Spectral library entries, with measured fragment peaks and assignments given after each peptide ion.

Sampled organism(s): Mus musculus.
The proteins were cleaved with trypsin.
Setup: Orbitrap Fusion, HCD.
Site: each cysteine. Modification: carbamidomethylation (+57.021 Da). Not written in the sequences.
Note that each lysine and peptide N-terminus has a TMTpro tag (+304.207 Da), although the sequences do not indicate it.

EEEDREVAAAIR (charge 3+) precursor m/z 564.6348
100.656	5
108.406	6
110.072	25
114.937	5
115.087	8
139.161	8
140.788	6
140.871	6
141.864	7
150.530	7
158.093	10 (y1-NH3)
173.493	27
173.503	100
175.119	56 (y1)
212.379	7
226.831	9
230.171	10
263.472	9
275.748	8
276.103	24
278.833	9
302.317	8
321.189	23
345.967	8
374.843	9
392.969	10
420.526	9
443.268	37 (y8²⁺)
451.324	12
458.275	10
477.023	10
477.072	13
477.112	12
482.241	9 (b5²⁺)
500.782	39 (y9²⁺)
501.317	19 (y5)
629.824	14 (y11²⁺)
641.372	14
667.334	17 (b9²⁺)
686.384	22
692.344	12 (b3)
702.853	16 (b10²⁺)
703.351	18 (b10²⁺ M+1)
729.424	15 (y7)
757.368	14
760.381	20
765.878	16
766.382	61
768.391	43
768.892	66
783.390	14
853.519	10
868.499	11 (y8-NH3)
Confidence in the match: very strong, 99%

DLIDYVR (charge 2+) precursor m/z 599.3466
102.055	6
110.072	10
120.081	30
136.076	39 (imm. Y)
158.093	5 (y1-NH3)
173.494	18
173.503	33
175.119	61 (y1)
199.180	4
229.119	5 (int(ID))
230.170	8
233.181	5
235.144	10
257.161	12 (y2-NH3)
274.188	6 (y2)
277.119	5
305.216	9 (whole tag)
323.224	4
337.179	6
342.204	5 (int(LID))
418.298	7
420.243	16 (b1)
433.276	5
434.259	4
437.252	100 (y3)
451.321	33
476.442	4
504.350	4
532.344	7
533.328	15 (b2)
535.254	4 (y4-NH3)
538.354	6
552.279	8 (y4)
608.321	4
609.391	6
614.386	12
646.412	10 (b3)
661.385	21
691.361	19
708.361	6
709.370	21
735.386	4
760.441	7 (y6-H2O)
761.438	64 (b4)
778.447	63 (y6)
790.425	7
808.439	25
893.478	4
896.507	4 (a5)
924.500	21 (b5)
955.505	4
968.521	6
982.523	6
983.519	9
1019.518	11
1022.531	5
1023.539	6
1025.541	10
1035.546	15
1036.545	42
1040.557	38
1041.559	44
1042.564	50
1069.554	5
Confidence in the match: very strong, 99%

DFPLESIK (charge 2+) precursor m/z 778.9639
120.081	31 (imm. F)
136.076	10
173.496	67
173.506	28
183.150	7 (int(PL-CO))
211.145	7 (int(PL))
230.171	41
232.178	9
233.181	21
274.692	6
305.216	39 (whole tag)
312.156	6
316.097	6
323.227	9
340.187	11 (int(PLE))
376.253	6
388.290	24
405.317	6
420.243	93 (b1)
451.322	100 (y1)
476.556	6
476.603	9
476.645	9
476.681	7
490.737	10
522.359	7
538.354	7
539.317	22 (a2)
548.375	12
560.734	6
564.405	32 (y2)
567.311	52 (b2)
605.395	18
614.385	7
634.373	6
650.644	6
651.438	36 (y3)
664.367	16 (b3)
671.400	9
677.414	9
687.384	7
747.462	6
748.417	10
749.461	6
749.750	7
762.463	7 (y4-H2O)
770.480	8
892.551	9
906.491	38 (b5)
965.523	8 (a6)
972.604	9 (y6-H2O)
975.513	16 (b6-H2O)
990.616	74 (y6)
993.520	30 (b6)
1088.598	15 (b7-H2O)
1106.607	9 (b7)
1137.683	38 (y7)
1325.726	7
1327.755	11
1394.796	16
1395.783	41
1399.792	27
1400.799	38
1401.802	54
Confidence in the match: very strong, 99%

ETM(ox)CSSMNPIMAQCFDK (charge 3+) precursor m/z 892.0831
120.081	10 (imm. F)
173.494	38
173.503	100
175.120	11
183.150	21
211.145	10
216.098	10
230.171	17
244.096	9
245.078	13
305.216	20 (whole tag)
332.670	9
342.187	8 (int(PIM))
350.190	13
404.284	8
421.690	13
434.259	20 (b1)
451.322	86 (y1)
465.205	9
476.460	14
476.505	15
476.544	15
476.606	9
490.712	13
492.251	12 (y5-H2O²⁺)
499.716	13
518.235	10
538.354	60
547.341	14
566.349	29 (y2)
647.792	9
651.439	31
679.792	23
682.341	19 (b3)
713.417	29 (y3)
779.496	15
820.440	18
842.375	8 (b4)
859.981	20
873.449	37 (y4)
907.477	9
908.540	11
929.405	16 (b5)
934.423	9
984.491	13 (y5-NH3)
998.419	10 (b6-H2O)
1016.438	17 (b6)
1022.503	16
1023.577	10
1043.326	9
1072.539	21 (y6)
1147.478	14 (b7)
1151.541	29
1197.521	18 (b8-CH4SO)
1203.587	24 (y7)
1239.663	12
1261.524	39 (b8)
1264.627	10
1265.617	11
1321.642	15
1322.654	22
1621.837	13
1625.859	11
1997.953	10
Confidence in the match: very strong, 99%

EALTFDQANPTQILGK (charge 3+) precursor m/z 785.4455
101.071	9 (imm. Q)
120.081	22 (imm. F)
171.113	8 (int(LG))
173.501	32
181.098	9 (int(PT-H2O))
195.077	3
197.129	4
199.108	9 (int(PT))
212.104	6 (int(NP))
214.156	5
216.135	5
221.129	4 (int(TF-CO))
230.115	5 (int(TQ))
230.171	7
233.181	3
244.094	8 (int(DQ))
249.124	6 (int(TF))
263.103	11 (int(FD))
305.216	8 (whole tag)
309.157	19 (int(PTQ-H2O))
327.167	33 (int(PTQ))
351.211	4
360.218	9
364.152	7 (int(TFD))
388.289	7
391.163	7 (int(FDQ))
412.148	4
424.747	13
434.259	17 (b1)
440.252	12 (int(PTQI))
451.322	30 (y1)
482.262	6
491.267	3
505.296	18 (b2)
507.340	5
508.343	100 (y2)
546.293	4
548.375	7
550.390	5
581.812	3
590.385	5 (a3)
590.814	15
618.380	43 (b3)
621.427	83 (y3)
701.418	17 (b4-H2O)
719.427	47 (b4)
729.367	4
734.511	30 (y4)
845.541	7 (y5-NH3)
848.484	11 (b5-H2O)
862.570	9 (y5)
866.496	20 (b5)
963.615	5 (y6)
981.521	41 (b6)
998.544	3
1031.641	5
1060.669	14 (y7)
1109.580	22 (b7)
1174.704	3 (y8)
1180.616	25 (b8)
1249.643	4
1266.665	5 (a9)
1277.644	4 (b9-NH3)
1294.659	45 (b9)
Confidence in the match: very strong, 99%